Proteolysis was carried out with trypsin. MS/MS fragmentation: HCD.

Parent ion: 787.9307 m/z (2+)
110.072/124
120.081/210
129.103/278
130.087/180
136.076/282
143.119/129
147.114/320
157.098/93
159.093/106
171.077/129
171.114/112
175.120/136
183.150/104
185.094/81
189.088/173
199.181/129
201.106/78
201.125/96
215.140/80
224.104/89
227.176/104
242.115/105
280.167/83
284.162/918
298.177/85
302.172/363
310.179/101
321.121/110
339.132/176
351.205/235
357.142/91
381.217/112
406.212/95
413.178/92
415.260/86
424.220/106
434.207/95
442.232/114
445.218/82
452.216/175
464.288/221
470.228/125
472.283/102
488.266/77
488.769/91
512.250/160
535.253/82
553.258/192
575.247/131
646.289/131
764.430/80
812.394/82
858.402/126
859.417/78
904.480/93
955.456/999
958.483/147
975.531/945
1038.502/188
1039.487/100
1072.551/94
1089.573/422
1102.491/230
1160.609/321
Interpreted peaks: {"y1 +K": 147.114, "y3 +GF": 351.205, "y4 +I": 464.288, "y7 +NSV": 764.430, "y9 +PN": 975.531, "y9++": 488.266, "y10 +N": 1089.573, "y11 +A": 1160.609, "b2 +ST": 189.088, "b3 +L": 302.172, "b4 +L": 415.260, "y1-H2O": 129.103, "y1-NH3": 130.087, "y10-NH3": 1072.551, "b2-H2O": 171.077, "b3-H2O": 284.162, "internal IG-CO": 143.119, "internal IG": 171.114, "internal LL-CO": 199.181, "internal TL": 215.140, "internal LL": 227.176, "internal PNNS": 413.178, "internal PNNSV": 512.250, "F immonium": 120.081, "y9++ iso1": 488.769}
Sequence: STLLANPNNSVIGFK, 0.99
Modified residues: none | Calculated mass: 1573.8464 Da | Error: +0.3 ppm | Share of listed intensity explained: 52% | Bonds covered: 9 of 14 | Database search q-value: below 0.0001 | Measured neutral mass: 1573.847 Da